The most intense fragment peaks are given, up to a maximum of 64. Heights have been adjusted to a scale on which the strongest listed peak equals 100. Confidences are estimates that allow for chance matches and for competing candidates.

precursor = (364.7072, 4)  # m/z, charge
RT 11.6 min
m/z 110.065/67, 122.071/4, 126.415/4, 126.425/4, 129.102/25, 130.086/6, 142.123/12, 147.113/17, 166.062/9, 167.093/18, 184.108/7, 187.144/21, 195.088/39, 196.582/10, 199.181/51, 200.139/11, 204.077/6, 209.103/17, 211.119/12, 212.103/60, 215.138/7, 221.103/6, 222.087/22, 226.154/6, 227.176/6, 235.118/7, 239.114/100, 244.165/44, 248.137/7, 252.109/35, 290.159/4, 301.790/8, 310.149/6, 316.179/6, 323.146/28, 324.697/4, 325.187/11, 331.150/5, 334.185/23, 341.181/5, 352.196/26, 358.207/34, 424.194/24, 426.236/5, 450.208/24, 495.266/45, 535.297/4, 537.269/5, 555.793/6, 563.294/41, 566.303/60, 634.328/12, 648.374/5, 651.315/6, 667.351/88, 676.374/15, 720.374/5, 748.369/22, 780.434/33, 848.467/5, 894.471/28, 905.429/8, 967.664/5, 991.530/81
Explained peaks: y1 +K = 147.113 | y2 +P = 244.165 | y3 +N = 358.207 | y4 +H = 495.266 | y4++ = 248.137 | y5 +A = 566.303 | y6 +T = 667.351 | y7 +I = 780.434 | y8 +N = 894.471 | y9 +P = 991.530 | b2 +II = 227.176 | b6 = 676.374 | y1-H2O = 129.102 | y1-NH3 = 130.086 | y2-H2O = 226.154 | y3-NH3 = 341.181 | y10-H2O++ = 555.793 | a2 = 199.181 | int PN-CO = 184.108 | int IT-CO = 187.144 | int AH = 209.103 | int TH-CO = 211.119 | int PN = 212.103 | int IT = 215.138 | int TH-H2O = 221.103 | int HP = 235.118 | int TH = 239.114 | int HN = 252.109 | int TAH = 310.149 | int AHN = 323.146 | int PNI = 325.187 | int ITH-H2O = 334.185 | int ITH = 352.196 | int TAHN = 424.194 | int PNIT = 426.236 | int THPN = 450.208 | int PNITAH = 634.328
Possible peptides:
* IITHPNITAHNPK | 0.99
PTMs: none; Elemental formula: C65H106N20O18; Calculated mass: 1454.7994 Da; Mass error: +0.2 ppm; Intensity explained: 75%; Bond coverage: 10 of 12; Organism: Sordaria macrospora; Neutral mass: 1454.800 Da; Termini: one end was not made by the enzyme

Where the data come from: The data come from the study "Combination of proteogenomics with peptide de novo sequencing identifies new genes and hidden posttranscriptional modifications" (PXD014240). The sample was sourced from Sordaria macrospora. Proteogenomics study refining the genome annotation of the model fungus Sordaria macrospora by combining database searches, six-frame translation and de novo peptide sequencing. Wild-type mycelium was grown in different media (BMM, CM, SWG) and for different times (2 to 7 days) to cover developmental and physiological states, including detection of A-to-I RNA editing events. Sample details: strain: R19027 (wild type); genotype: wild type; genome: PRJNA391581; material: mycelium; time: 7 days; medium: BMM liquid medium; method: trypsin digestion, pH 8. Digestion protease: trypsin.